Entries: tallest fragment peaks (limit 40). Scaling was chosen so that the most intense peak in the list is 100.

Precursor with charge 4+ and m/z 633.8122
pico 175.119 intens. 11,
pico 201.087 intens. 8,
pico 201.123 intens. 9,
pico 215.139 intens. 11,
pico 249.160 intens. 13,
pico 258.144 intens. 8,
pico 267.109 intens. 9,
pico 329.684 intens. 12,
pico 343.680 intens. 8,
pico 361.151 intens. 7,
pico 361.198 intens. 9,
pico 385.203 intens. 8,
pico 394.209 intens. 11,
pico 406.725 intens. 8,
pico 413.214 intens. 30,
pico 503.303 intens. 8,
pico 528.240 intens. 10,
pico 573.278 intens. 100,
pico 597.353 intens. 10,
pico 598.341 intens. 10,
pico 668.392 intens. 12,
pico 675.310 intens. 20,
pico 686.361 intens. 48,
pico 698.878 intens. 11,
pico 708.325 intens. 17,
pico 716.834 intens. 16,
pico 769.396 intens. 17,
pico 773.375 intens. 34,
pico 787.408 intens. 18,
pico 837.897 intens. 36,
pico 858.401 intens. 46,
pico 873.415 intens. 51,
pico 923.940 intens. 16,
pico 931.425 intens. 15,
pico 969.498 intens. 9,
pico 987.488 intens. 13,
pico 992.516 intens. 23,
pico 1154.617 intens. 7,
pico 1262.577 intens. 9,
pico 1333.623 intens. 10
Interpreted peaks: 413.214 = y3; 528.240 = y4; 675.310 = y5; 716.834 = y11²⁺; 773.375 = y12²⁺; 837.897 = y13²⁺; 873.415 = y14²⁺; 923.940 = y15²⁺; 361.198 = b3; 573.278 = b5; 686.361 = b6; 787.408 = b7; 394.209 = b7²⁺; 987.488 = b9; 258.144 = y2-H2O; 708.325 = y11-NH3²⁺; 769.396 = b7-H2O; 385.203 = b7-H2O²⁺; 201.087 = int AE; 215.139 = int LT; 267.109 = int HE
ID: GRFPDLTAELQRWDTAFDHEK
How sure: 99%
Chemical formula: C113H166N32O35 | Calculated mass: 2531.2193 Da | Precursor mass error: +0.1 ppm | Explained intensity: 67% | Bonds covered: 10 of 20 | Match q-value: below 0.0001 | Protein: DNA mismatch repair protein Msh6 (Msh6, P54276) | Residues: 897-917 | Species: Mus musculus | Measured neutral mass: 2531.220 Da

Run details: The sample is from Mus musculus. Experimental condition: material: nuclear extract; extract: GFP-trap immunoprecipitate. The proteins were cleaved with trypsin. The measurements used Q Exactive HF-X as the mass spectrometer and HCD for fragmentation.